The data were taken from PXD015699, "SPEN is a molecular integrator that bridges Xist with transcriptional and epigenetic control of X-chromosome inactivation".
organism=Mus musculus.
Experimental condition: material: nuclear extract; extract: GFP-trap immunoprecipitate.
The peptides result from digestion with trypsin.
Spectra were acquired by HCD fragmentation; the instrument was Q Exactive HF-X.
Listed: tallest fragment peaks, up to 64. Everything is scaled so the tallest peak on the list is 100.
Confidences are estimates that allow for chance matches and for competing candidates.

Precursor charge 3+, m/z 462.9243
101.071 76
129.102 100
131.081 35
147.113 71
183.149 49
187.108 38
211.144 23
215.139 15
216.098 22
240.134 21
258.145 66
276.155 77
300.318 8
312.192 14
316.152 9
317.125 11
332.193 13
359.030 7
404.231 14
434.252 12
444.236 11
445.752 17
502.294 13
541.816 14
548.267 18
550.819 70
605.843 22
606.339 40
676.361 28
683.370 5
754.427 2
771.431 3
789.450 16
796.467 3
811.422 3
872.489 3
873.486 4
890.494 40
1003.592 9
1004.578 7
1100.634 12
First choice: ASQPLTLKENTGK - secure
Monoisotopic mass: 1385.7514 Da
Error: -0.3 ppm
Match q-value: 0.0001
From protein: RecQ-mediated genome instability protein 1 (Rmi1, Q9D4G9)
Residues: 336-348
Order not fixed by the main ion series: A1-Q3, E9-G12
Fragment assignments: {"immonium Q": 101.071, "y1-H2O": 129.102, "a2": 131.081, "y1": 147.113, "int PL-CO": 183.149, "y2-NH3": 187.108, "int PL": 211.144, "int LT": 215.139, "int SQ": 216.098, "int KE-H2O": 240.134, "int KE": 258.145, "int PLT": 312.192, "y8++": 445.752, "y9++": 502.294, "y10-H2O++": 541.816, "y5": 548.267, "y10++": 550.819, "y11-H2O++": 605.843, "y11-NH3++": 606.339, "y6": 676.361, "y7-H2O": 771.431, "y7": 789.450, "y8-H2O": 872.489, "y8": 890.494, "y10": 1100.634}